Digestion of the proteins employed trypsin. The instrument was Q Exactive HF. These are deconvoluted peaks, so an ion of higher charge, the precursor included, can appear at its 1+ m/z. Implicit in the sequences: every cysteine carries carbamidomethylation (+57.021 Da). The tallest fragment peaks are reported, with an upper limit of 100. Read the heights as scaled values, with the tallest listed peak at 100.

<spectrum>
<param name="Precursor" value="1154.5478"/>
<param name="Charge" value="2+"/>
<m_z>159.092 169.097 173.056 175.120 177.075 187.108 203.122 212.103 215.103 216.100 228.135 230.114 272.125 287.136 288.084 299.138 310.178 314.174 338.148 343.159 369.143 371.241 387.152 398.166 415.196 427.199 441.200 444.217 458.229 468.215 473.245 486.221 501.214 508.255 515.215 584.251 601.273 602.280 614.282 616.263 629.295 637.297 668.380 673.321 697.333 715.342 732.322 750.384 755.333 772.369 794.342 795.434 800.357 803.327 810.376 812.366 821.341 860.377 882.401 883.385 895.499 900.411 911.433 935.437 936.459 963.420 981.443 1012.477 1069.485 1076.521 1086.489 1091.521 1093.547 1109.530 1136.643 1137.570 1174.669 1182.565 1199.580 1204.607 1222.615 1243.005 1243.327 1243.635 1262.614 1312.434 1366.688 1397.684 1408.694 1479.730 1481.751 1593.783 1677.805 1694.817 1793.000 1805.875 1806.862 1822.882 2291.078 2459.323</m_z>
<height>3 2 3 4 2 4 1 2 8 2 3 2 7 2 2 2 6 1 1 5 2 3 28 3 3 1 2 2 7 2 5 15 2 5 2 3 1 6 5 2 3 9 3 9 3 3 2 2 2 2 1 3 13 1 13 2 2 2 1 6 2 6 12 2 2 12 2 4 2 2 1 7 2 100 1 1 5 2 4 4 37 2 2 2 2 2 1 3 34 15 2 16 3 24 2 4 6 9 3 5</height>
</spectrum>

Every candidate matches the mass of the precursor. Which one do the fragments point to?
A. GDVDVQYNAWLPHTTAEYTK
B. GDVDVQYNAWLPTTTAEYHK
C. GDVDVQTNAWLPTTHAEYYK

Option C.

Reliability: 99%
Peak identities:
310.178 → y2
473.245 → y3
602.280 → y4
673.321 → y5
810.376 → y6
911.433 → y7
1012.477 → y8
1109.530 → y9
1222.615 → y10
1408.694 → y11
1479.730 → y12
1593.783 → y13
1694.817 → y14
1822.882 → y15
173.056 → b2
272.125 → b3
387.152 → b4
486.221 → b5
614.282 → b6
900.411 → b9
1086.489 → b10
1199.580 → b11
1397.684 → b13
1091.521 → y9-H2O
1204.607 → y10-H2O
1677.805 → y14-NH3
1805.875 → y15-NH3
369.143 → b4-H2O
468.215 → b5-H2O
882.401 → b9-H2O
883.385 → b9-NH3
458.229 → a5
187.108 → internal-DV-CO
212.103 → internal-QT-H2O
215.103 → internal-DV
216.100 → internal-TN
228.135 → internal-VQ
230.114 → internal-QT
287.136 → internal-TNA
314.174 → internal-VDV
338.148 → internal-HAE
415.196 → internal-QTNA
501.214 → internal-HAEY
508.255 → internal-PTTHA
637.297 → internal-PTTHAE
159.092 → immonium W